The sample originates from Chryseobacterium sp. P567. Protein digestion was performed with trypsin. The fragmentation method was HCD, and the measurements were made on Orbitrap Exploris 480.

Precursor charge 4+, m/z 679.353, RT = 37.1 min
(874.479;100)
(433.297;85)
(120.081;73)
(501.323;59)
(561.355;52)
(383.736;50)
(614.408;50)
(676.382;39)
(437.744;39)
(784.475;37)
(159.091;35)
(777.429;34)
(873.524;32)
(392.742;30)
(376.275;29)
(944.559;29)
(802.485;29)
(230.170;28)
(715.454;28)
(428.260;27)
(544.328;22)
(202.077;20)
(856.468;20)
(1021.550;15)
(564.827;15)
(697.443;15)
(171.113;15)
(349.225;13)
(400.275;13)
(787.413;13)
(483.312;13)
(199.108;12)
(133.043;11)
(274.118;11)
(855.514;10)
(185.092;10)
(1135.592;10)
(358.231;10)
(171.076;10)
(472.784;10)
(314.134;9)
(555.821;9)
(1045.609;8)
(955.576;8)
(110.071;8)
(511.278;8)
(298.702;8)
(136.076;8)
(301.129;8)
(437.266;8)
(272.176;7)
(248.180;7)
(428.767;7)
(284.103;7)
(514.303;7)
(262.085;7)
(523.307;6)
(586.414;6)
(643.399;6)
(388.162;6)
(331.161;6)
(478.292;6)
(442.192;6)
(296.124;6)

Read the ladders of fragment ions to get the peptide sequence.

Neutral precursor mass: 2713.383 Da, from m/z 679.353 at charge 4+.

In the y series, reading runs from the C-terminus and begins at water plus a proton (19.018):
y1 376.275: +357.257 = K(+229.16)
y2 433.297: +57.022 = G
y3 561.355: +128.058 = Q
y4 676.382: +115.027 = D
y5 777.429: +101.047 = T
y6 874.479: +97.050 = P
y7 1021.550: +147.071 = F
y8 1135.592: +114.042 = N
MH+ - last y ion: 1578.80 = unidentified residues

b series, N-terminal end first, starting from the mass of a proton (1.007):
b2 400.275: +399.268 = a gap, perhaps A + V, or G + L/I, after taking off the terminal +229.16
b3 501.323: +101.048 = T
b4 614.408: +113.085 = L/I
b5 715.454: +101.046 = T
b6 802.485: +87.031 = S
b7 873.524: +71.039 = A
b8 944.559: +71.035 = A
b9 1045.609: +101.050 = T

Given the precursor mass, the b ion at 1045.609 and the y ion at 1135.592 break bonds that are 534.20 apart: unidentified residues

Combined: <399.268>TLTSAAT<534.20>NFPTDQGK[TMT6plex]. These steps give only the mass of each gap. Any L could be I.

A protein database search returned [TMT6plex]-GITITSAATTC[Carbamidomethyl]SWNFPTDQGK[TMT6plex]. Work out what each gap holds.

[TMT6plex]-GI weighs 399.268, for the gap of 399.268.
TC[Carbamidomethyl]SW weighs 534.190, for the gap of 534.20.
Calculated mass 2713.379 Da; observed 2713.383 Da.

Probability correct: 99%
Ions assigned: 120.081 [immonium F], 133.043 [immonium C(cam)], 159.091 [immonium W], 171.113 [internal-PT-CO], 199.108 [internal-PT], 230.170 [cleaved tag], 262.085 [internal-TC[Carbamidomethyl]], 274.118 [internal-SW], 296.124 [internal-PTD-H2O], 301.129 [internal-WN], 314.134 [internal-PTD], 331.161 [internal-TSAA], 376.275 [y1+], 388.162 [internal-SWN], 400.275 [b2+], 433.297 [y2+], 437.744 [y6++], 442.192 [internal-PTDQ], 483.312 [b3-H2O+], 501.323 [b3+], 511.278 [y7++], 544.328 [y3-NH3+], 561.355 [y3+], 586.414 [a4+], 614.408 [b4+], 676.382 [y4+], 697.443 [b5-H2O+], 715.454 [b5+], 777.429 [y5+], 784.475 [b6-H2O+], 802.485 [b6+], 855.514 [b7-H2O+], 856.468 [y6-H2O+], 873.524 [b7+], 874.479 [y6+], 944.559 [b8+], 1021.550 [y7+], 1045.609 [b9+], 1135.592 [y8+]